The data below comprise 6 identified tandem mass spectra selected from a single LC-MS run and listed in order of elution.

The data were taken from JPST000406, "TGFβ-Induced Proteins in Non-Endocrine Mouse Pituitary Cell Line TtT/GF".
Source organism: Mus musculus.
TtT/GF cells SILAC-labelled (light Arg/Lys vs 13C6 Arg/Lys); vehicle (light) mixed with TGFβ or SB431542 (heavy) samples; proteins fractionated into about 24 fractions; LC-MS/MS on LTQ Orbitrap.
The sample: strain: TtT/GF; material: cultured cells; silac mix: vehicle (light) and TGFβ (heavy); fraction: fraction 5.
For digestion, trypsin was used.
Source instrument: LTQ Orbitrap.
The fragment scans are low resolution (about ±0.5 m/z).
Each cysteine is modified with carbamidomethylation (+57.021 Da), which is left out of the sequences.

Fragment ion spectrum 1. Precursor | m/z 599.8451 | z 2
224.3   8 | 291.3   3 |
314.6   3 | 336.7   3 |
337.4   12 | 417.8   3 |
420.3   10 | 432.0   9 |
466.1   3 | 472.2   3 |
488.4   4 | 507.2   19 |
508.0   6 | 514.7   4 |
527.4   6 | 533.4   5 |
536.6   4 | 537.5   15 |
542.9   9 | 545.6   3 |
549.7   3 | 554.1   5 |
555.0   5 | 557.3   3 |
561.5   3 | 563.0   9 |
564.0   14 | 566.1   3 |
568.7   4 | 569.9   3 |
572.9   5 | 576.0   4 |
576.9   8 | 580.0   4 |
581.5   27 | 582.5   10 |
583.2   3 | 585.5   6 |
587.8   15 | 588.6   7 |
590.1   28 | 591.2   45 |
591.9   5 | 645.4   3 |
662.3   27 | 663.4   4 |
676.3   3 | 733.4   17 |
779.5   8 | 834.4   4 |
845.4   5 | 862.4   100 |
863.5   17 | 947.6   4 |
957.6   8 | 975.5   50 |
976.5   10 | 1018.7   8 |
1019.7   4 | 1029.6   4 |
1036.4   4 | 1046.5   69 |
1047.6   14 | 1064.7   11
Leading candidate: R[Label:13C(6)]QELEAELAK[Label:13C(6)] (confident)
Identified fragments: 291.3 -> b2, 337.4 -> y3, 420.3 -> b3, 432.0 -> b7++, 533.4 -> b4, 537.5 -> y5, 591.2 -> parent-H2O++, 645.4 -> b5-NH3, 662.3 -> b5, 663.4 -> b5 isotope, 733.4 -> b6, 779.5 -> y7, 845.4 -> b7-NH3, 862.4 -> b7, 863.5 -> b7 isotope, 957.6 -> b8-H2O, 975.5 -> b8, 976.5 -> b8 isotope, 1029.6 -> b9-NH3, 1046.5 -> b9, 1047.6 -> b9 isotope

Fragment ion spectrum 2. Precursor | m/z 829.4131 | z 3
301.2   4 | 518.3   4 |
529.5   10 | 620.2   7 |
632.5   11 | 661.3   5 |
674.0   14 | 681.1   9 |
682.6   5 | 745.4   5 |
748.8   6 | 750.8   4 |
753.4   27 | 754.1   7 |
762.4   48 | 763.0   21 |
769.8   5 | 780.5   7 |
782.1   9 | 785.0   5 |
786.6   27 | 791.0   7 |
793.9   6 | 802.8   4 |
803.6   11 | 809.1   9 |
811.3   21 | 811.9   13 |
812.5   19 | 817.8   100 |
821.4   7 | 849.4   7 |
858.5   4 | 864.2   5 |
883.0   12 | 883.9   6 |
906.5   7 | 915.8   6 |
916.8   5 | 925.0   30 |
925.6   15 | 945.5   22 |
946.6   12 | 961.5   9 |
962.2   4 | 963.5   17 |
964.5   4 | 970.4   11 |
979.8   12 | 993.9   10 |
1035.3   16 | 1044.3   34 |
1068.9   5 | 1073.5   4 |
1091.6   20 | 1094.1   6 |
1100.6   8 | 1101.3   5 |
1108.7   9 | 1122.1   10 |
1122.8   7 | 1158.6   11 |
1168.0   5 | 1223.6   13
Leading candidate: ENGVTHPIDYHTTDYVDEIK[Label:13C(6)]K[Label:13C(6)] (confident)
Identified fragments: 301.2 -> b3, 529.5 -> y4, 620.2 -> b6-H2O, 632.5 -> b11++, 674.0 -> b12-H2O++, 681.1 -> y11++, 753.4 -> y12-H2O++, 762.4 -> y12++, 782.1 -> b14-H2O++, 786.6 -> y20+++, 791.0 -> b14++, 906.5 -> y7, 925.0 -> y15++, 945.5 -> b9-H2O, 946.6 -> b9-H2O isotope, 963.5 -> b9, 964.5 -> b9 isotope, 970.4 -> b17-H2O++, 979.8 -> b17++, 993.9 -> y16++, 1044.3 -> y17++ or b18++, 1091.6 -> b19-H2O++, 1100.6 -> b19++, 1122.1 -> y19++, 1158.6 -> b20-H2O++, 1223.6 -> y10

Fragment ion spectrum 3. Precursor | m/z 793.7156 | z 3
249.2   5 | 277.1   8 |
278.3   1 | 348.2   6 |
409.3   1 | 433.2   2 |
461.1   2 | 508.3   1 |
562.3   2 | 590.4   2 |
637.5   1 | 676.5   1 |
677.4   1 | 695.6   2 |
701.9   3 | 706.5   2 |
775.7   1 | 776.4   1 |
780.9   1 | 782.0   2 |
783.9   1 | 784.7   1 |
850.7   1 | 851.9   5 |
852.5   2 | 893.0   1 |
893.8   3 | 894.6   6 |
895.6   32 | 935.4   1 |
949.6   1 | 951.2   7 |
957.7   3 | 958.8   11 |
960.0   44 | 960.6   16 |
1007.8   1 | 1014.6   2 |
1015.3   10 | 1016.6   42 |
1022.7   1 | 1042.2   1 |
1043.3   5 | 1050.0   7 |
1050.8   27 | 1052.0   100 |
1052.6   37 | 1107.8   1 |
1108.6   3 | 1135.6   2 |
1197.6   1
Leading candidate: YLALESMCTLASSEFSHEAVK[Label:13C(6)] (fairly confident)
Identified fragments: 249.2 -> a2, 277.1 -> b2, 348.2 -> b3, 433.2 -> a4, 461.1 -> b4, 701.9 -> y19+++, 706.5 -> y13++, 851.9 -> y15++, 895.6 -> y16++, 960.0 -> y17++, 1016.6 -> y18++, 1052.0 -> y19++

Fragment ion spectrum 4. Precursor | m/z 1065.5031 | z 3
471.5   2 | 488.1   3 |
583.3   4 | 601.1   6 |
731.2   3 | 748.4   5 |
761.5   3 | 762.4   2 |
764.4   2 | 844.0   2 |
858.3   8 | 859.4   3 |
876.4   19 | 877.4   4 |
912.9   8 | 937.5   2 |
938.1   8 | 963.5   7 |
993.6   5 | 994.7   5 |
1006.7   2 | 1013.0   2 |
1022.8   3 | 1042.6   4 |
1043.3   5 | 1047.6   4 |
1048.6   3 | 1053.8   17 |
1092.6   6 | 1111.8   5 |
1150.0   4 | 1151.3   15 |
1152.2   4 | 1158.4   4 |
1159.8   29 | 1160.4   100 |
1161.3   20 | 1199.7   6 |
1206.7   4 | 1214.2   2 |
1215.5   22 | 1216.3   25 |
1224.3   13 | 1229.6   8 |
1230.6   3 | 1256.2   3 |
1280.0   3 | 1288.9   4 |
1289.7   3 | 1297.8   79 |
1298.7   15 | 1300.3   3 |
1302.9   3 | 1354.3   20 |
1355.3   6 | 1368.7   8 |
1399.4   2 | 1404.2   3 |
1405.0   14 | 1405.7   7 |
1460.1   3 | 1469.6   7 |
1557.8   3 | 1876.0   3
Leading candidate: CPETLFQPSFIGMESAGIHETTYNSIMK[Label:13C(6)] (confident)
Identified fragments: 488.1 -> b4, 583.3 -> b5-H2O, 748.4 -> b6, 761.5 -> y6, 844.0 -> y15++, 858.3 -> b7-H2O, 876.4 -> b7, 877.4 -> b7 isotope, 938.1 -> y17++, 963.5 -> y8, 1042.6 -> b9-H2O, 1092.6 -> y9, 1111.8 -> y20++, 1151.3 -> y21-H2O++, 1160.4 -> y21++, 1215.5 -> y22-H2O++ or y22-NH3++, 1224.3 -> y22++, 1229.6 -> y10, 1230.6 -> y10 isotope, 1297.8 -> y23++, 1354.3 -> y24++, 1405.0 -> y25++, 1557.8 -> y14

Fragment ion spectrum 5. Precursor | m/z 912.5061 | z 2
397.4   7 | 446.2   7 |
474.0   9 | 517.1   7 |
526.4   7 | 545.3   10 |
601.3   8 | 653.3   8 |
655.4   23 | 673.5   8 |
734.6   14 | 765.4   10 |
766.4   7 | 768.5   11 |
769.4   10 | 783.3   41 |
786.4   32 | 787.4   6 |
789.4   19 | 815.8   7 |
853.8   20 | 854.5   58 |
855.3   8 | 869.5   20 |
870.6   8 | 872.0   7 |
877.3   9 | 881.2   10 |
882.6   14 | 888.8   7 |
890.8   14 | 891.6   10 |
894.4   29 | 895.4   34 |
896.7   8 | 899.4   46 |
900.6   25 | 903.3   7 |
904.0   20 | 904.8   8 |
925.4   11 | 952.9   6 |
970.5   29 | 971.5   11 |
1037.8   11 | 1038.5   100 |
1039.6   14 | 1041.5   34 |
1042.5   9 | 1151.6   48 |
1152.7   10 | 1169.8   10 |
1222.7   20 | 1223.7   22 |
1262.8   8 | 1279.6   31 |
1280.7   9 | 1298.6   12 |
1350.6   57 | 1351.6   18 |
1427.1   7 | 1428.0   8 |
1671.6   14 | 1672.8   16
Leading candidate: FVGGIAQIIAAQEEMLK[Label:13C(6)] (confident)
Identified fragments: 446.2 -> a5, 517.1 -> a6, 526.4 -> y4, 545.3 -> b6, 655.4 -> y5 or b7-H2O, 673.5 -> b7, 765.4 -> y6-H2O, 768.5 -> b8-H2O, 783.3 -> y6, 786.4 -> b8, 787.4 -> b8 isotope, 789.4 -> y15++, 854.5 -> y7, 899.4 -> b9, 903.3 -> parent-H2O++, 925.4 -> y8, 970.5 -> b10, 971.5 -> b10 isotope, 1038.5 -> y9, 1039.6 -> y9 isotope, 1041.5 -> b11, 1042.5 -> b11 isotope, 1151.6 -> y10, 1152.7 -> y10 isotope, 1279.6 -> y11, 1298.6 -> b13, 1350.6 -> y12, 1351.6 -> y12 isotope

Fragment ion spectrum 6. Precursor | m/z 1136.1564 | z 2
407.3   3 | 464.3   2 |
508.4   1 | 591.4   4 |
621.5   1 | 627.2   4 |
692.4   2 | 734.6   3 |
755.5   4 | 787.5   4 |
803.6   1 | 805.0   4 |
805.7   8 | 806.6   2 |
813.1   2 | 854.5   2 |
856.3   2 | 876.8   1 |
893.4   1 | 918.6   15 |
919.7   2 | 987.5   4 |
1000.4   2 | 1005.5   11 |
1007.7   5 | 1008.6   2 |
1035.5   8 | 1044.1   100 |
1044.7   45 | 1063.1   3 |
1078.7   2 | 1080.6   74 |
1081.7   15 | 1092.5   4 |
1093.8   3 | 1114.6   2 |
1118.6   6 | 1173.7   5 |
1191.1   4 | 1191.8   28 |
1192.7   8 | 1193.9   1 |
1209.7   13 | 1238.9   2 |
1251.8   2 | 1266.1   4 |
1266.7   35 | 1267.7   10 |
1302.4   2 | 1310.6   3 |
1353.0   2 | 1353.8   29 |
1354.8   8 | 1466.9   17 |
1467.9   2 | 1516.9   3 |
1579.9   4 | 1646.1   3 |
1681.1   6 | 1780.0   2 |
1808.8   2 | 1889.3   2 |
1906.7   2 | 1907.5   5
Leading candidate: LAPPLVTLLSGEPEVQYVALR[Label:13C(6)] (confident)
Identified fragments: 591.4 -> b6, 627.2 -> y5, 692.4 -> b7, 755.5 -> y6, 787.5 -> b8-H2O, 805.7 -> b8, 806.6 -> b8 isotope, 854.5 -> y7, 918.6 -> b9, 919.7 -> b9 isotope, 987.5 -> b10-H2O, 1005.5 -> b10, 1035.5 -> y19-H2O++, 1044.1 -> y19++, 1080.6 -> y9, 1081.7 -> y9 isotope, 1173.7 -> b12-H2O, 1191.8 -> b12, 1209.7 -> y10, 1266.7 -> y11, 1267.7 -> y11 isotope, 1353.8 -> y12, 1354.8 -> y12 isotope, 1466.9 -> y13, 1467.9 -> y13 isotope, 1516.9 -> b15, 1579.9 -> y14, 1681.1 -> y15